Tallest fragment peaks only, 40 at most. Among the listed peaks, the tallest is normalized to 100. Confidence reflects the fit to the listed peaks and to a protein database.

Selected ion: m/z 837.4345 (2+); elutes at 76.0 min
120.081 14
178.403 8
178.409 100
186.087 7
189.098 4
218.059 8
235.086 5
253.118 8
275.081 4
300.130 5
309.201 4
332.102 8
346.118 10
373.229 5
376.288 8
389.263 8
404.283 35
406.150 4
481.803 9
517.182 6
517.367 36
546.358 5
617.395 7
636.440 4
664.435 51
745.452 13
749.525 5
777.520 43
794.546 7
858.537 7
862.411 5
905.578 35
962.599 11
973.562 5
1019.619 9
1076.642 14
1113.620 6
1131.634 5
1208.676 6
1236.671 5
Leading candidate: (+304.21)-VIFLQGGGC(+57.02)GQFS (secure, 99%)
Modifications: a TMTpro tag on the N-terminus and carbamidomethylation on C9
Backbone bonds with an ion: 10 of 12
Protein match: Phosphoserine aminotransferase (PSAT1, Q9Y617)
Location: 72-84
Observed mass: 1672.854 Da
Specificity: one end was not made by the enzyme
Residues the ladder does not order: G10-Q11, F12-S13
Fragment ions: 253.118 y2 | 404.283 b1 | 517.367 b2 | 664.435 b3 | 777.520 b4 | 905.578 b5 | 962.599 b6 | 1019.619 b7 | 1076.642 b8 | 1236.671 b9 | 376.288 a1 | 636.440 a3 | 749.525 a4 | 1208.676 a9 | 186.087 internal-QG | 218.059 internal-GC(+57.02) | 275.081 internal-GGC(+57.02) | 300.130 internal-QGGG | 332.102 internal-GGGC(+57.02) | 346.118 internal-C(+57.02)GQ | 120.081 immonium F

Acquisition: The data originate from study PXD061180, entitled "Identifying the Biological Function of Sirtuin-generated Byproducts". Derived from Homo sapiens. Sample details: strain: HCT116; material: cell lysate; extract: soluble fraction after 48-58 °C heat gradient; multiplexed treatments: water control, O-acetyl-ADP-ribose, ADP-ribose, nicotinamide, NAD, AMP (1 mM each). Protein cleavage by trypsin. Instrument and fragmentation method: Orbitrap Fusion Lumos, HCD.